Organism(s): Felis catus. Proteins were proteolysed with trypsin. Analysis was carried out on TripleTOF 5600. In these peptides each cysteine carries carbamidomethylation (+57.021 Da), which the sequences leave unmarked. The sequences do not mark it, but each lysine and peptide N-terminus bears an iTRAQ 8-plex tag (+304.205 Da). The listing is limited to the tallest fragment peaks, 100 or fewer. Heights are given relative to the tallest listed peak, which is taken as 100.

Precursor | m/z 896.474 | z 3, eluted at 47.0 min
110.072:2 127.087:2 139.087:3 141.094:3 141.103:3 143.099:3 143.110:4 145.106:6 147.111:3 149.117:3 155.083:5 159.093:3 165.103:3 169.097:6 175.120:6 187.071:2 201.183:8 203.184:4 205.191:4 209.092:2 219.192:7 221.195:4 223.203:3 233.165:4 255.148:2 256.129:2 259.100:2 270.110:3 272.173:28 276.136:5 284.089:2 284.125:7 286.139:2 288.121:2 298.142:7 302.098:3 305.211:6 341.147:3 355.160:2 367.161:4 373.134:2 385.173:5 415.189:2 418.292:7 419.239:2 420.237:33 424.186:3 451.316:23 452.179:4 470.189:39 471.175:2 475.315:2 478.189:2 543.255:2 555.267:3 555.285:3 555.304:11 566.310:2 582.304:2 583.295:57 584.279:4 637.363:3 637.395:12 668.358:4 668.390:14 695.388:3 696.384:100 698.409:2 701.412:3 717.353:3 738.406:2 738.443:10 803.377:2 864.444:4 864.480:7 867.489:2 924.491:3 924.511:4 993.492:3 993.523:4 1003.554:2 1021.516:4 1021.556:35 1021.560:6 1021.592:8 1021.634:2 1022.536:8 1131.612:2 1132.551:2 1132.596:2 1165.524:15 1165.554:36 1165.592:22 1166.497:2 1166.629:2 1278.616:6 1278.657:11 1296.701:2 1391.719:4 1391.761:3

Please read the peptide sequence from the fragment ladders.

The precursor has m/z 896.474 and charge 3+, which gives a neutral mass of 2686.400 Da.

The y series goes from the C-terminus, and its starting value is water plus a proton (19.018):
y1 451.316: +432.298 = K(+304.21)
y2 637.395: +186.079 = W
y3 738.443: +101.048 = T
y4 867.489: +129.046 = E
y5 924.511: +57.022 = G
y6 1021.560: +97.049 = P
y8 1296.701: +275.141 = a gap (could be F + Q, in either order)
MH+ minus the last y ion: 1390.71 = residues not identified by this step

The b series is read from the N-terminus and starts from a proton (1.007):
b1 420.237: +419.230 = D with the terminal +304.21
b2 583.295: +163.058 = Y
b3 696.384: +113.089 = L/I
b5 864.480: +168.096 = a gap (could be A + P, in either order)
b6 993.523: +129.043 = E
b8 1165.554: +172.031 = a gap (could be D + G, in either order)
b9 1278.657: +113.103 = L/I

b 1278.657 plus y 1296.701 differs from the neutral mass plus two protons by 113.06 = L/I

Reading, N- to C-terminus: DYL<168.096>E<172.031>LL<275.141>PGETWK (unresolved stretches are given as masses). Leu and Ile weigh the same, so both are written L.

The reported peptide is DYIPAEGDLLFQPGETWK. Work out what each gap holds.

168.096: PA, 168.090 by calculation
172.031: GD, 172.048 by calculation
275.141: FQ, 275.127 by calculation
The whole peptide comes to 2686.410 Da, against 2686.400 measured.

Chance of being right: 0.99
Annotation: int PA-CO = 141.103, immonium W = 159.093, int PA = 169.097, int EG = 187.071, int GET-H2O = 270.110, int FQ = 276.136, int EGD-H2O = 284.089, int PGE = 284.125, int GDL = 286.139, int GET = 288.121, int PAE = 298.142, int EGD = 302.098, cleaved tag = 305.211, int PAEG = 355.160, int AEGD = 373.134, int PGET = 385.173, b1 = 420.237, y1 = 451.316, int PAEGD = 470.189, a2 = 555.304, y7-H2O(2+) = 566.310, b2 = 583.295, y2 = 637.395, a3 = 668.390, b3 = 696.384, y3 = 738.443, b5 = 864.480, y4 = 867.489, y5 = 924.511, b6 = 993.523, y6-H2O = 1003.554, y6 = 1021.560, y7-H2O = 1131.612, y7-NH3 = 1132.596, b8 = 1165.554, b9 = 1278.657, y8 = 1296.701, b10 = 1391.719, y9-H2O = 1391.761